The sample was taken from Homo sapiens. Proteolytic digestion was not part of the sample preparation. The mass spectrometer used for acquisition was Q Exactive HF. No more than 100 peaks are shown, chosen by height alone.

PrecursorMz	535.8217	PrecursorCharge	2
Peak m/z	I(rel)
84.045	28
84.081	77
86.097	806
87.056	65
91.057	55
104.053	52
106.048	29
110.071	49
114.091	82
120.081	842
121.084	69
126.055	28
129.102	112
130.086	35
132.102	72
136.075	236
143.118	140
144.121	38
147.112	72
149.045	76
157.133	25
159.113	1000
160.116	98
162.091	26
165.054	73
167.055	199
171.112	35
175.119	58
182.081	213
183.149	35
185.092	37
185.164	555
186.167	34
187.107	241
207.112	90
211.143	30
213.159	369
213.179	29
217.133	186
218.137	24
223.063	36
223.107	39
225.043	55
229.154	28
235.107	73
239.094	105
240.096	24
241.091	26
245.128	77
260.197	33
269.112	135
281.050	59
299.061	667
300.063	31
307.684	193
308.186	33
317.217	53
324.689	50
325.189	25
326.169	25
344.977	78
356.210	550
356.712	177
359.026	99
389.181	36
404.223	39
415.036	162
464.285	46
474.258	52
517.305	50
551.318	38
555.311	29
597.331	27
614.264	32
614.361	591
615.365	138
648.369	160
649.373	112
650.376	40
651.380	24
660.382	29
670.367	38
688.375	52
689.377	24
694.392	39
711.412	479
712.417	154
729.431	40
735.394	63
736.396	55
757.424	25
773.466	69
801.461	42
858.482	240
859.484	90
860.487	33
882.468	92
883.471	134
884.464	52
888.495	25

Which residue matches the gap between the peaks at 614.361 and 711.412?
Delta = 97.051; match: proline (P) (residue mass 97.053).

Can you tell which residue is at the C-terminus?
Arginine, R.

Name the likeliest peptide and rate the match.
LVFPPLTQR
Confidence: 0.99

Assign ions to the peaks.
84.045: imm(Q-17)
86.097: imm(L/I)
120.081: imm(F)
121.084: imm(F) 13C
175.119: y1
183.149: PL-28 internal
185.164: a2
186.167: a2 13C
211.143: PL internal
213.159: b2
217.133: FP-28 internal
218.137: FP-28 internal 13C
245.128: FP internal
307.684: y5^2+
308.186: y5^2+ 13C
356.210: y6^2+
356.712: y6^2+ 13C
404.223: y3
517.305: y4
597.331: y5-17
614.361: y5
615.365: y5 13C
694.392: y6-17
711.412: y6
712.417: y6 13C
858.482: y7
859.484: y7 13C
860.487: y7 13C2

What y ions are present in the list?
y1, y3, y4, y5, y6 and y7.

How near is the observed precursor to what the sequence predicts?
Error +0.4 ppm vs. calculated m/z 535.8215.

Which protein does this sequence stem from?
GPI-anchor transamidase component GPAA1 (GPAA1, O43292), residues 39 to 47.